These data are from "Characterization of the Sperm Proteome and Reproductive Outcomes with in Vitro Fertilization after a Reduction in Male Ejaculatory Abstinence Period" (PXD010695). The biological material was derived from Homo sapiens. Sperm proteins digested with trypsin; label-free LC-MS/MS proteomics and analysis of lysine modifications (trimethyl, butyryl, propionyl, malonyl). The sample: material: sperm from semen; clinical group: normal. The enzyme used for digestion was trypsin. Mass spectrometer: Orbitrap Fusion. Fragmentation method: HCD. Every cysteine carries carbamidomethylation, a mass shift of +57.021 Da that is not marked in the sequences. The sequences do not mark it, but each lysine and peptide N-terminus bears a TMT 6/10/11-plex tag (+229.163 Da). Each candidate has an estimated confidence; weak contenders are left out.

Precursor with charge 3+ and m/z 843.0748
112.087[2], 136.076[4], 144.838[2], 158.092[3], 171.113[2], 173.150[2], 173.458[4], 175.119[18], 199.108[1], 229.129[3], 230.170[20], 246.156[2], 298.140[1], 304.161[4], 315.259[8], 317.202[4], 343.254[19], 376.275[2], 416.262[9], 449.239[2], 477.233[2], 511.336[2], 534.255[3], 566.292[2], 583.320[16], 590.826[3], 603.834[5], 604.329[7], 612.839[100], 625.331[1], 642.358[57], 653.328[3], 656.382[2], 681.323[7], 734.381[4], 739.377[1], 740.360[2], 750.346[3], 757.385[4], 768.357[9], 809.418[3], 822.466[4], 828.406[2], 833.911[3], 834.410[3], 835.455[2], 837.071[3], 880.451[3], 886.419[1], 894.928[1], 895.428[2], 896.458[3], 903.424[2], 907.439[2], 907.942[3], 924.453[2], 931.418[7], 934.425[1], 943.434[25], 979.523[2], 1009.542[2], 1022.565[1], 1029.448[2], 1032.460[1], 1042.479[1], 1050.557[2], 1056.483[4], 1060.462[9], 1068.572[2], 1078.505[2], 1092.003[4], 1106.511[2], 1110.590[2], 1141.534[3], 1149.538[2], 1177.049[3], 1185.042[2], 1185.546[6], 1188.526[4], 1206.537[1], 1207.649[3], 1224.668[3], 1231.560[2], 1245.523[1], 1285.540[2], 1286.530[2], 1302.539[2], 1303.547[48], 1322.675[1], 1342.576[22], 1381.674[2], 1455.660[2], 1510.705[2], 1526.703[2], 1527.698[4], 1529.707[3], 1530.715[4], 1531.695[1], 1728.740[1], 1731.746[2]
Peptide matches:
  SCGFSYEQDPTLRDPEAVAR (prob. 99%)
Modifications: only the fixed ones; Molecular formula: C105[13C]4H168N29[15N]O37S; Calculated mass: 2526.2012 Da; Precursor error: +0.5 ppm; Bonds covered: 15 of 19; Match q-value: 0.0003; Source protein: Probable threonine protease PRSS50 (PRSS50, Q9UI38); Position in protein: 103-122; Organism: Homo sapiens; Stretches of unproven order: P10-R13, P15-E16
Identified fragments: 112.087 (immonium R-NH3), 136.076 (immonium Y), 158.092 (y1-NH3), 171.113 (AV internal), 175.119 (y1), 199.108 (PT internal), 229.129 (y2-NH3), 230.170 (tag ion), 246.156 (y2), 298.140 (PEA internal), 317.202 (b1), 416.262 (y4), 449.239 (a2), 477.233 (b2), 534.255 (b3), 583.320 (PTLRD internal), 603.834 (y11-H2O 2+), 604.329 (y11-NH3 2+), 612.839 (y11 2+), 625.331 (y6-NH3), 642.358 (y6), 653.328 (a4), 681.323 (b4), 734.381 (y13 2+), 739.377 (y7-H2O), 740.360 (y7-NH3), 750.346 (b5-H2O), 757.385 (y7), 768.357 (b5), 837.071 (parent-H2O 3+), 896.458 (y8-NH3), 903.424 (a6), 931.418 (b6), 934.425 (b14-H2O 2+), 943.434 (b14 2+), 1009.542 (y9-NH3), 1032.460 (a7), 1056.483 (b16 2+), 1060.462 (b7), 1092.003 (b17 2+), 1110.590 (y10-NH3), 1141.534 (b18 2+), 1177.049 (b19 2+), 1188.526 (b8), 1207.649 (y11-NH3), 1224.668 (y11), 1285.540 (b9-H2O), 1286.530 (b9-NH3), 1303.547 (b9), 1322.675 (y12-NH3)